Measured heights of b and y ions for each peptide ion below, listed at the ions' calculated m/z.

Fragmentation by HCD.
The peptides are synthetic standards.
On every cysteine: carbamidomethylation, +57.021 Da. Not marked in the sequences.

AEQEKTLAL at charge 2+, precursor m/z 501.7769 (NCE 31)
<peaks>
132.102: 10000 y1
201.087: 7261 b2
203.139: 6357 y2
687.331: 3416 b6
802.467: 2908 y7
800.415: 2690 b7
674.408: 2632 y6
545.366: 2401 y5
871.452: 2277 b8
329.146: 1824 b3
458.188: 1532 b4
586.283: 1257 b5
401.737: 429 y7^2+
417.271: 246 y4
344.169: 219 b6^2+
</peaks>

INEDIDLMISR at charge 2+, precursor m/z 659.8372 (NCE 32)
<peaks>
734.387: 10000 y6
1091.540: 8628 y9
962.498: 6699 y8
847.471: 5884 y7
619.360: 5737 y5
228.134: 5093 b2
1205.583: 4265 y10
506.276: 3567 y4
175.119: 2075 y1
262.151: 1809 y2
472.204: 1693 b4
375.235: 1407 y3
357.177: 759 b3
</peaks>

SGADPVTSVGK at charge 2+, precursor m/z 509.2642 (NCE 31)
<peaks>
687.404: 10000 y7
145.061: 3730 b2
344.205: 3669 y7^2+
331.125: 3616 b4
216.098: 3315 b3
802.430: 2600 y8
491.282: 1926 y5
204.134: 927 y2
390.235: 842 y4
873.468: 833 y9
590.351: 763 y6
147.113: 587 y1
401.719: 475 y8^2+
303.203: 429 y3
930.489: 355 y10
527.246: 151 b6
</peaks>

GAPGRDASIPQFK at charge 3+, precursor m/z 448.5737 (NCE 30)
<peaks>
519.293: 10000 y4
608.328: 9458 y11^2+
260.150: 3003 y4^2+
294.181: 2489 y2
226.119: 2212 b3
559.801: 1956 y10^2+
129.066: 1742 b2
922.474: 1638 b10
147.113: 1278 y1
712.337: 717 b8
461.741: 637 b10^2+
422.240: 532 y3
632.377: 332 y5
554.268: 153 b6
825.421: 141 b9
719.409: 141 y6
790.446: 90 y7
</peaks>

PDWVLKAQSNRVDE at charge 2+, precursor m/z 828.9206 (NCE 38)
<peaks>
399.166: 10000 b3
213.087: 7686 b2
918.428: 5933 y8
1159.607: 4785 y10
1046.522: 4565 y9
498.235: 2379 b4
847.390: 1663 y7
1258.675: 1364 y11
719.332: 1317 y6
632.300: 529 y5
523.765: 525 y9^2+
148.060: 404 y1
580.307: 329 y10^2+
611.319: 289 b5
518.257: 286 y4
722.881: 269 y12^2+
263.087: 224 y2
755.394: 218 b13^2+
1444.754: 208 y12
810.451: 172 b7
648.346: 146 b11^2+
739.414: 135 b6
1559.781: 121 y13
780.394: 121 y13^2+
629.841: 85 y11^2+
</peaks>

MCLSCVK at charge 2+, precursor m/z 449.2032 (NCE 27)
<peaks>
606.328: 10000 y5
766.359: 8457 y6
493.244: 4019 y4
292.078: 3999 b2
383.683: 1987 y6^2+
406.212: 712 y3
147.113: 690 y1
246.181: 406 y2
405.162: 303 b3
492.194: 87 b4
652.225: 46 b5
</peaks>

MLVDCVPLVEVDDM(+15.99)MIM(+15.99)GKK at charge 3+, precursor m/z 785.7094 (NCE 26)
<peaks>
819.401: 10000 y14^2+
1006.464: 6978 y17^2+
245.132: 6777 b2
1055.998: 6445 y18^2+
948.951: 2365 y16^2+
868.935: 1403 y15^2+
344.200: 1063 b3
1328.589: 884 y11
1112.540: 788 y19^2+
1637.795: 741 y14
714.333: 728 y12^2+
459.227: 394 b4
1199.547: 370 y10
1100.479: 354 y9
928.463: 340 b8
479.265: 334 y4
147.113: 307 y1
870.425: 289 y7
332.229: 212 y3
664.798: 205 y11^2+
</peaks>

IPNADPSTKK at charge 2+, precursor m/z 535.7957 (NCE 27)
<peaks>
479.254: 10000 y9^2+
560.340: 2048 y5
511.251: 1411 b5
860.447: 1241 y8
957.500: 645 y9
211.144: 439 b2
430.727: 409 y8^2+
147.113: 364 y1
924.479: 299 b9
675.367: 278 y6
746.404: 267 y7
396.224: 151 b4
796.384: 131 b8
325.187: 87 b3
275.208: 79 y2
</peaks>

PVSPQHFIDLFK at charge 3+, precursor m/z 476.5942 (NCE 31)
<peaks>
616.327: 10000 y10^2+
572.811: 6685 y9^2+
147.113: 3955 y1
511.259: 3823 b9^2+
782.445: 3452 y6
197.128: 3245 b2
323.669: 2715 b6^2+
635.376: 2517 y5
919.504: 2474 y7
294.181: 2472 y2
407.265: 2097 y3
665.861: 2039 y11^2+
509.272: 1625 b5
284.160: 1624 b3
460.255: 1447 y7^2+
522.292: 1393 y4
397.203: 895 b7^2+
524.285: 731 y8^2+
1021.510: 676 b9
646.331: 620 b6
1144.615: 524 y9
1047.562: 400 y8
1134.594: 396 b10
453.745: 306 b8^2+
381.213: 262 b4
</peaks>

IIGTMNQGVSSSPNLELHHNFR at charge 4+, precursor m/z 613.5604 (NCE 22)
<peaks>
769.379: 10000 y13^2+
638.831: 3574 y10^2+
725.863: 3242 y12^2+
847.424: 1885 y15^2+
607.971: 1820 y16^3+
815.408: 1742 b8
682.347: 1671 y11^2+
742.355: 1333 y20^3+
818.913: 1313 y14^2+
513.255: 1204 y13^3+
227.175: 908 b2
426.223: 823 y10^3+
590.305: 607 y9^2+
914.476: 553 b9
630.328: 549 b6
455.234: 527 y11^3+
565.285: 401 y15^3+
573.289: 316 y4
710.348: 275 y5
476.741: 270 y7^2+
484.244: 265 y12^3+
516.285: 253 b5
</peaks>

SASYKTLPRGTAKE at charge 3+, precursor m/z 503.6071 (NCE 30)
<peaks>
148.060: 10000 y1
675.872: 6328 y12^2+
159.076: 5996 b2
550.825: 5405 y10^2+
681.380: 4861 b13^2+
617.333: 3662 b12^2+
486.777: 3506 y9^2+
246.108: 2600 b3
632.356: 2443 y11^2+
972.547: 1393 y9
758.416: 1278 y7
276.155: 1012 y2
379.711: 791 y7^2+
581.814: 747 b11^2+
436.253: 717 y8^2+
502.780: 532 b9^2+
871.500: 524 y8
711.391: 409 y13^2+
638.314: 349 b6
409.172: 261 b4
751.398: 245 b7
505.262: 233 y5
537.267: 233 b5
1100.642: 205 y10
347.193: 159 y3
1233.659: 126 b12
448.240: 81 y4
1004.552: 73 b9
531.291: 57 b10^2+
331.185: 52 y6^2+
</peaks>

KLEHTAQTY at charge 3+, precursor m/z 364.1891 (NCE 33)
<peaks>
182.081: 10000 y1
508.288: 4487 b4
305.171: 4023 b5^2+
340.690: 3127 b6^2+
680.373: 2133 b6
254.648: 1417 b4^2+
609.336: 1150 b5
283.129: 1020 y2
808.431: 975 b7
404.719: 609 b7^2+
411.187: 487 y3
371.229: 446 b3
</peaks>

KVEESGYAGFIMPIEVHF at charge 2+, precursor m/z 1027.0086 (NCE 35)
<peaks>
303.145: 10000 y2
741.393: 3401 y6
402.214: 1582 y3
1068.500: 1294 b10
1181.584: 1195 b11
872.433: 1052 y7
531.256: 1000 y4
1312.624: 955 b12
921.431: 816 b9
864.410: 756 b8
357.213: 662 b3
793.373: 634 b7
1189.607: 565 y10
228.171: 535 b2
486.256: 446 b4
630.309: 376 b6
985.518: 373 y8
1260.645: 359 y11
166.086: 274 y1
573.288: 250 b5
644.340: 249 y5
1132.586: 211 y9
534.753: 165 b10^2+
591.295: 155 b11^2+
</peaks>

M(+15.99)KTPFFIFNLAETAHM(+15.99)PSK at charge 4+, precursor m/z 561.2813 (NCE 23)
<peaks>
681.330: 10000 y12^2+
607.795: 4724 y11^2+
768.375: 4370 b6
737.872: 3269 y13^2+
550.774: 2183 y10^2+
494.232: 1918 y9^2+
441.233: 1848 b7^2+
621.307: 1517 b5
384.691: 1442 b6^2+
811.406: 1346 y14^2+
881.459: 1313 b7
492.250: 1108 y13^3+
454.555: 1107 y12^3+
541.273: 933 y14^3+
987.456: 378 y9
331.198: 244 y3
147.113: 241 y1
458.713: 207 y8^2+
571.789: 198 b9^2+
474.238: 195 b4
916.419: 194 y8
514.767: 192 b8^2+
628.331: 185 b10^2+
311.157: 174 b5^2+
405.533: 127 y11^3+
</peaks>